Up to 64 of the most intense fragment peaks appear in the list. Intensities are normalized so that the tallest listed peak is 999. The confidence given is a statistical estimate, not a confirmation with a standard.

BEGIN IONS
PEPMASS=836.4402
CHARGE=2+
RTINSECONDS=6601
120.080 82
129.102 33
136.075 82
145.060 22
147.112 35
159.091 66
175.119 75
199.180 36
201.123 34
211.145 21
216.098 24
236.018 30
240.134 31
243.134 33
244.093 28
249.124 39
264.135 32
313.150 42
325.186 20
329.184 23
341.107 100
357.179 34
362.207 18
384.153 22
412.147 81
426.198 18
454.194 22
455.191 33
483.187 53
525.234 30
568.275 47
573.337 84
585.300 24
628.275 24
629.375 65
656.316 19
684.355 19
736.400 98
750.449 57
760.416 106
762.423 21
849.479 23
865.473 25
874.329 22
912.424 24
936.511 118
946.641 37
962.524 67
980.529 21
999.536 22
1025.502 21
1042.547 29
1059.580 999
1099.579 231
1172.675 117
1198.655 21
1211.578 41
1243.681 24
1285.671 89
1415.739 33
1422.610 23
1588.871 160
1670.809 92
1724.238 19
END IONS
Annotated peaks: 1099.579: y9, 936.511: y8, 736.400: y6, 1285.671: y11, 573.337: y5, 136.075: immonium Y, 175.119: y1, 240.134: b3-H2O, 849.479: y7, 145.060: b2, 1198.655: y10
Putative IDs: {"GSLESVYSLYPTLSR": "strong, 90%"}
Formula: C75H118N18O25
Precursor mass error: +8.5 ppm
Backbone bonds with an ion: 9 of 14
Protein: Serine-protein kinase ATM (Atm, A0ABK0LQX5)
Position in protein: 2202-2216
Protein's organism: Rattus norvegicus
Neutral mass: 1670.866 Da

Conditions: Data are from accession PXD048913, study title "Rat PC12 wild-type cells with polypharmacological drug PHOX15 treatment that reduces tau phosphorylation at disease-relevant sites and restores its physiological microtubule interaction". The sample was sourced from Rattus norvegicus. The digest was prepared with trypsin. The experiment used Q Exactive as its mass spectrometer.